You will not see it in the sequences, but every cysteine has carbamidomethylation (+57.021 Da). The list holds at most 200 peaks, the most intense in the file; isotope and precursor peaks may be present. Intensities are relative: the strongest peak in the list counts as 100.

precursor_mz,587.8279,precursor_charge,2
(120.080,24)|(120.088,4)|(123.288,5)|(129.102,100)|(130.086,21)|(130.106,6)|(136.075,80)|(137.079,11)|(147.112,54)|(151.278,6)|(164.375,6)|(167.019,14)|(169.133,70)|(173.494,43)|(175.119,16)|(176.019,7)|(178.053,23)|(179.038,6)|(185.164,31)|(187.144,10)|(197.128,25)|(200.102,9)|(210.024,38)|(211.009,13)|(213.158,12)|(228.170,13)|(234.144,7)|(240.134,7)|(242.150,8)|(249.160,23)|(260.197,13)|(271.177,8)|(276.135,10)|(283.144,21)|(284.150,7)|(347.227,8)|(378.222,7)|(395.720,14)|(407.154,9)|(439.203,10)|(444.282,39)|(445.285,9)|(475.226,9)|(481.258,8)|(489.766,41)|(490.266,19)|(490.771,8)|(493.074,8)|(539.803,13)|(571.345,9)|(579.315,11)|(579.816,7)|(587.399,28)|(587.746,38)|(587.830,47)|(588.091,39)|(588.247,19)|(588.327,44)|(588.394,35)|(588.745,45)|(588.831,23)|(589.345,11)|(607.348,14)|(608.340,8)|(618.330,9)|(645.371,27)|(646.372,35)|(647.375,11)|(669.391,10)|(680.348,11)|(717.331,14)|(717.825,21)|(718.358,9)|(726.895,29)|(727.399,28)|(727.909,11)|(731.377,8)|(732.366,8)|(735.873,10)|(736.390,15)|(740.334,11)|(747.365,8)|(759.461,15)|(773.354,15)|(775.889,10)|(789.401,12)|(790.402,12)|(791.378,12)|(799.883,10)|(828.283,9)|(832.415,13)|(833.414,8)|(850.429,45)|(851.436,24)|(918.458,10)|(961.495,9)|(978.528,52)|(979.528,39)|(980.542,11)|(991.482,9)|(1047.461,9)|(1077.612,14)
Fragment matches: 129.10 y(1)-H2O, 130.09 y(1)-NH3, 130.11 y(1)-H2O iso1, 136.08 imm(Y), 137.08 imm(Y) iso1, 147.11 y(1), 169.13 a(2), 197.13 b(2), 260.20 y(2), 347.23 y(3), 407.15 int. NEY, 444.28 y(4), 445.29 y(4) iso1, 481.26 y(8)-NH3++, 489.77 y(8)++, 490.27 y(8)++ iso1, 490.77 y(8)++ iso2, 579.32 p-NH3++, 579.82 p-NH3++ iso1, 587.83 p++, 588.33 p++ iso1, 588.83 p++ iso2, 607.35 y(5), 731.38 b(6), 736.39 y(6), 832.42 y(7)-H2O, 833.41 y(7)-H2O iso1, 850.43 y(7), 851.44 y(7) iso1, 961.50 y(8)-NH3, 978.53 y(8), 979.53 y(8) iso1, 1077.61 y(9)
Call: PVKNEYPSIK
Chance of being right: 99%
Formula: C54H87N13O16; Theoretical neutral mass: 1173.6394 Da; Matched intensity: 46%; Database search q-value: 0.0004; Species: Mus musculus; Order not shown by the fragments: none

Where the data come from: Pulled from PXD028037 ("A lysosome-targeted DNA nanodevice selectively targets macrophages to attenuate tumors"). Sample: Mus musculus. The study asks why tumor-associated macrophages cross-present antigens poorly, linking this to hyperactive lysosomal cysteine protease activity, and tests a lysosome-targeted DNA nanodevice (E64-DNA) that inhibits these proteases in mouse tumor models. Proteomics compared whole-cell lysates of M1 and M2 bone marrow-derived macrophages and sorted M1-like and M2-like tumor-associated macrophages. Proteolysis: trypsin. Which instrument and fragmentation? Orbitrap Fusion Lumos and HCD.